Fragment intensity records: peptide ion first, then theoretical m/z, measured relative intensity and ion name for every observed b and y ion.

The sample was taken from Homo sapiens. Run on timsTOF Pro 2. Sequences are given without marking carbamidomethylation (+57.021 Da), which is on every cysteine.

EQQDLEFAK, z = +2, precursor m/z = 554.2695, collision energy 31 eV
365.218;100 (y_3)
494.261;84 (y_4)
607.345;53 (y_5)
722.372;61 (y_6)
850.430;32 (y_7)
978.489;8 (y_8)

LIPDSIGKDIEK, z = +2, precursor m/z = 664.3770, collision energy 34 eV
504.266;70 (y_4)
526.287;57 (b_5)
632.361;45 (y_5)
689.383;51 (y_6)
802.467;40 (y_7)
889.499;33 (y_8)
939.515;56 (b_9)
1004.526;67 (y_9)
1052.599;31 (b_10)
1101.579;100 (y_10)

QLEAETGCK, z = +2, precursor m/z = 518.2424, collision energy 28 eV
364.165;51 (y_3)
465.213;100 (y_4)
594.255;98 (y_5)
665.292;55 (y_6)
794.335;79 (y_7)
889.372;64 (b_8)
907.419;23 (y_8)

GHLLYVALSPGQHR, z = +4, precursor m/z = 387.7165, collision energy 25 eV
249.133;80 (y_4^2)
297.659;100 (y_5^2)
308.172;61 (b_3)
421.256;78 (b_4)
497.258;82 (y_4)
584.319;42 (b_5)
594.311;70 (y_5)
681.343;48 (y_6)
683.388;45 (b_6)
794.427;40 (y_7)

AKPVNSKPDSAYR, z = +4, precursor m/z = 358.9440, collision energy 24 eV
338.182;43 (y_2)
409.219;57 (y_3)
496.251;100 (y_4)
611.278;90 (y_5)
708.331;45 (y_6)

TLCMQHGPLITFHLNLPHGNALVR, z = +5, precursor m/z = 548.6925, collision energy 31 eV
383.720;65 (y_7^2)
432.246;93 (y_8^2)
458.309;34 (y_4)
545.809;78 (y_10^2)
572.352;39 (y_5)
629.373;100 (y_6)
670.881;57 (y_12^2)
766.432;50 (y_7)
794.939;77 (y_14^2)
851.481;57 (y_15^2)
863.485;41 (y_8)
987.508;16 (b_17^2)
1038.486;40 (b_9)
1090.612;22 (y_10)

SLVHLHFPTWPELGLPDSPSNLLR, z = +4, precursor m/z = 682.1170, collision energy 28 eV
350.211;68 (y_6^2)
499.767;100 (y_9^2)
515.330;50 (y_4)
550.335;76 (b_5)
556.309;40 (y_10^2)
602.362;95 (y_5)
687.394;61 (b_6)
699.415;57 (y_6)
722.872;78 (b_12^2)
786.447;45 (y_7)
807.925;99 (b_14^2)
834.462;52 (b_7)
847.449;75 (y_15^2)
864.467;79 (b_15^2)
901.474;54 (y_8)
998.527;45 (y_9)
1032.562;67 (b_9)
1218.642;54 (b_10)
1219.629;14 (b_22^2)

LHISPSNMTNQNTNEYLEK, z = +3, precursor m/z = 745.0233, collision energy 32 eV
389.239;51 (y_3)
440.721;72 (b_8^2)
451.266;37 (b_4)
491.245;100 (b_9^2)
548.266;62 (b_10^2)
552.303;64 (y_4)
681.345;60 (y_5)
719.841;41 (b_13^2)
749.394;37 (b_7)
795.388;56 (y_6)
841.384;15 (b_15^2)
843.375;65 (y_14^2)
880.435;60 (b_8)
891.902;79 (y_15^2)
896.436;35 (y_7)
935.418;45 (y_16^2)
981.482;19 (b_9)
1010.479;71 (y_8)
1095.525;29 (b_10)
1138.537;28 (y_9)
1252.580;25 (y_10)
1353.628;6 (y_11)

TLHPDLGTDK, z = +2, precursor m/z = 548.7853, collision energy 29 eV
352.198;44 (b_3)
363.187;96 (y_3)
420.209;21 (y_4)
564.278;56 (b_5)
648.320;57 (y_6)
734.383;37 (b_7)
745.373;100 (y_7)
835.431;59 (b_8)
882.432;59 (y_8)
950.458;96 (b_9)

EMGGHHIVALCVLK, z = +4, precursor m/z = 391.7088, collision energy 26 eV
260.197;66 (y_2)
359.265;91 (y_3)
431.205;100 (b_8^2)
519.296;63 (y_4)
649.251;35 (b_6)
703.417;41 (y_6)

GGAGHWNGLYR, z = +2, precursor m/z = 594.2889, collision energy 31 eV
338.182;15 (y_2)
380.168;22 (b_5)
508.288;17 (y_4)
566.247;25 (b_6)
622.331;100 (y_5)
737.311;13 (b_8)
808.410;43 (y_6)
945.469;12 (y_7)
1002.490;9 (y_8)
1013.459;20 (b_10)

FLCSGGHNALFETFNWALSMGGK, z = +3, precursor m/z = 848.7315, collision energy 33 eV
392.196;100 (y_4)
472.706;77 (b_9^2)
479.228;81 (y_5)
592.312;67 (y_6)
602.782;54 (b_11^2)
663.349;46 (y_7)
667.303;62 (b_12^2)
717.827;61 (b_13^2)
791.361;40 (b_14^2)
849.429;11 (y_8)
944.404;6 (b_9)
963.472;44 (y_9)
976.941;45 (b_17^2)
1033.483;59 (b_18^2)
1057.488;36 (b_10)
1110.540;46 (y_10)
1211.588;27 (y_11)
1333.599;27 (b_12)

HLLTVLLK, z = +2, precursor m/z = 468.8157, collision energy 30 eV
472.349;73 (y_4)
564.350;91 (b_5)
677.434;58 (b_6)
686.481;72 (y_6)
799.565;100 (y_7)